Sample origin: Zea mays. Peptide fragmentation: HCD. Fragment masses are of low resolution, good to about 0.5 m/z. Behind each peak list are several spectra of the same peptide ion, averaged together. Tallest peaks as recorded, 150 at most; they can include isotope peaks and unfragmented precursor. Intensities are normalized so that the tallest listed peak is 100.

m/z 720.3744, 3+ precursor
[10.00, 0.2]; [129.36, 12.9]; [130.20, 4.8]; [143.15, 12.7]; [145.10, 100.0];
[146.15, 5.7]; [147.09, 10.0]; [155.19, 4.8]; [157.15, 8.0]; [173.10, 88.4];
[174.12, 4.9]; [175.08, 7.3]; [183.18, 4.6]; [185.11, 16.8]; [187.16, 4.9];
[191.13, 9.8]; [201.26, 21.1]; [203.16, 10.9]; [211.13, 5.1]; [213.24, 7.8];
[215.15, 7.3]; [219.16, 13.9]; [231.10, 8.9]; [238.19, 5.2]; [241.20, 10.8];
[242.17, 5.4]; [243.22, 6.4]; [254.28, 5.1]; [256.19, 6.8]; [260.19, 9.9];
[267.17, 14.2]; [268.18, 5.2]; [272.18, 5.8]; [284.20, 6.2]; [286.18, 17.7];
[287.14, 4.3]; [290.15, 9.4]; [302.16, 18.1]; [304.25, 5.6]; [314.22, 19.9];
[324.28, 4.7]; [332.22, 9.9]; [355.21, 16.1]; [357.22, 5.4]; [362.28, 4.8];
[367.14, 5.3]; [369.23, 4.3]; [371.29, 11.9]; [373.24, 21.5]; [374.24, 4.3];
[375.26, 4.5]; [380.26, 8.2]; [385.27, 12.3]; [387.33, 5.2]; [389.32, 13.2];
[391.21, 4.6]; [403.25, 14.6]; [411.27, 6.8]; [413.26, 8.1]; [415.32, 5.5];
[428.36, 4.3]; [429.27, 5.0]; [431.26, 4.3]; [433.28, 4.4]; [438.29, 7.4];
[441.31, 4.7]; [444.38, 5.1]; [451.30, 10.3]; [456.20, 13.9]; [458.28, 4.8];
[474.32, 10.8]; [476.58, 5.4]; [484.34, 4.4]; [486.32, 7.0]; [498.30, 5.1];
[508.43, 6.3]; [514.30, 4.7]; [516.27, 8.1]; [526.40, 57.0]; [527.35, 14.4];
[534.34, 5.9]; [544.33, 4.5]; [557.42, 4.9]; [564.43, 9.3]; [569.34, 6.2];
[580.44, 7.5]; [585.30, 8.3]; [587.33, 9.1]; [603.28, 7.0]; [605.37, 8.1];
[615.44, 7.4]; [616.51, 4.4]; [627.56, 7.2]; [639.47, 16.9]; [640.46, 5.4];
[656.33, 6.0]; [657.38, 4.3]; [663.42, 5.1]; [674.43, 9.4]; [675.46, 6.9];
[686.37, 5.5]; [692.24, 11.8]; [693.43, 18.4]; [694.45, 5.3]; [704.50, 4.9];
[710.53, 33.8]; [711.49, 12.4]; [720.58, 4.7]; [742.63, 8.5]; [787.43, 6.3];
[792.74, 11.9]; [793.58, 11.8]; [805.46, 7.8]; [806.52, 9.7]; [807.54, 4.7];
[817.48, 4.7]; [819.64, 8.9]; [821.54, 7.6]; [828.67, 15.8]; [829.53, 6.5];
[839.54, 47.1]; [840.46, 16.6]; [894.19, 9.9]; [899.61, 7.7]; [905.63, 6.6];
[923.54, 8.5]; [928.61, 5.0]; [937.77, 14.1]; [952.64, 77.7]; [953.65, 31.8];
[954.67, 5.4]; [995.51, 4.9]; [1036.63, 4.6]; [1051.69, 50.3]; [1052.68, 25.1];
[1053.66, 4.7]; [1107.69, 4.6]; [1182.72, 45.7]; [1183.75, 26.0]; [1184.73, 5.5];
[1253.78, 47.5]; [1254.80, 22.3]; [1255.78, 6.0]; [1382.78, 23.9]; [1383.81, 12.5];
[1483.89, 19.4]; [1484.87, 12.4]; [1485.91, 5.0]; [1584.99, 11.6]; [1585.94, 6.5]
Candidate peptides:
#1 TALSMATTEAMVLEAIHELK (0.99)
PTMs: none
Chemical formula: C93H159N23O31S2
Calculated mass: 2158.1014 Da
Matched intensity: 58%
Cleavages seen: 18 of 19
Stretches of unproven order: T1-A2
Ion assignments:
y1	147.09
y2	260.19
y3	389.32
y4	526.40
y5	639.47
y6	710.53
y7	839.54
y8	952.64
y9	1051.69
y10	1182.72
y11	1253.78
y11(2+)	627.56
y12	1382.78
y12(2+)	692.24
y13	1483.89
y13(2+)	742.63
y14	1584.99
y15(2+)	828.67
y16(2+)	894.19
y17(2+)	937.77
b2	173.10
b3	286.18
b4	373.24
b16(2+)	817.48
y2-NH3	243.22
y3-H2O	371.29
y4-H2O	508.43
y6-NH3	693.43
y7-H2O	821.54
y15-H2O(2+)	819.64
b2-H2O	155.19
b4-H2O	355.21
b5-H2O	486.32
b6-H2O	557.42
a2	145.10
b4 isotope	374.24
y4 isotope	527.35
y5 isotope	640.46
y6-NH3 isotope	694.45
y6 isotope	711.49
y7 isotope	840.46
y8 isotope	953.65
y9 isotope	1052.68
y10 isotope	1183.75
y11 isotope	1254.80
y12 isotope	1383.81
y13 isotope	1484.87
y14 isotope	1585.94